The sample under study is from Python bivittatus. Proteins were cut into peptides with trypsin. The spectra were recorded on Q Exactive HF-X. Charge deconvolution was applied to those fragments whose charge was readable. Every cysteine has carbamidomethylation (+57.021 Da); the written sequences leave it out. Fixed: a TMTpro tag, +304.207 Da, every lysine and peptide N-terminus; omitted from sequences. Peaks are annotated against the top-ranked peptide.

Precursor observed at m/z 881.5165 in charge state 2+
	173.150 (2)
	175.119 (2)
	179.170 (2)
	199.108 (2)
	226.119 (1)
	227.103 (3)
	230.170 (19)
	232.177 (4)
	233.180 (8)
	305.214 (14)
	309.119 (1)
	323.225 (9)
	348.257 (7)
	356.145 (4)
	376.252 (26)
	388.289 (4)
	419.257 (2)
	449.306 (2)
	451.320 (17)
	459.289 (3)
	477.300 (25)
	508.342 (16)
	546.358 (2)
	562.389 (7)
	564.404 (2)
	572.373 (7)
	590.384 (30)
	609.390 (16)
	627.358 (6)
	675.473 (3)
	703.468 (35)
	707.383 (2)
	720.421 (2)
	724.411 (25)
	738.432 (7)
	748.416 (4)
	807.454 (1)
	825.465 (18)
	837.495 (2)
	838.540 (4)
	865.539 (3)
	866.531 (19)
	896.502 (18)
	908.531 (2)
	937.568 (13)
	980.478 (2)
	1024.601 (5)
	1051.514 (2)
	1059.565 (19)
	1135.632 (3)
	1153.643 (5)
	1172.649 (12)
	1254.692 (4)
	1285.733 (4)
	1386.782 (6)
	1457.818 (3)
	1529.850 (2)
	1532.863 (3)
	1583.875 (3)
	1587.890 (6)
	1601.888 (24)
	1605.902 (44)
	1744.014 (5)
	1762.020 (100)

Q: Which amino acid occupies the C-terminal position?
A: Lysine (K).

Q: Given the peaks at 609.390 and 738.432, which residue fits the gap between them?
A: Spacing 129.042 -> glutamate (E), residue mass 129.043.

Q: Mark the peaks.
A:
  1762.020 prec
  703.468 b4
  590.384 b3
  376.252 b1
  477.300 b2
  866.531 b5
  1059.565 y7
  825.465 y5
  896.502 y6
  451.320 y1
  508.342 y2
  609.390 y3
  305.214 intact tag
  937.568 b6
  1172.649 y8
  562.389 a3
  348.257 a1
  738.432 y4
  572.373 b3-H2O
  1386.782 y10
  1153.643 b8
  1024.601 b7
  838.540 a5
  1285.733 y9
  1254.692 b9
  1135.632 b8-H2O
  675.473 a4
  459.289 b2-H2O
  449.306 a2
  720.421 y4-H2O
  807.454 y5-H2O

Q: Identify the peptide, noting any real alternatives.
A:
1. ATILYASETGK: very strong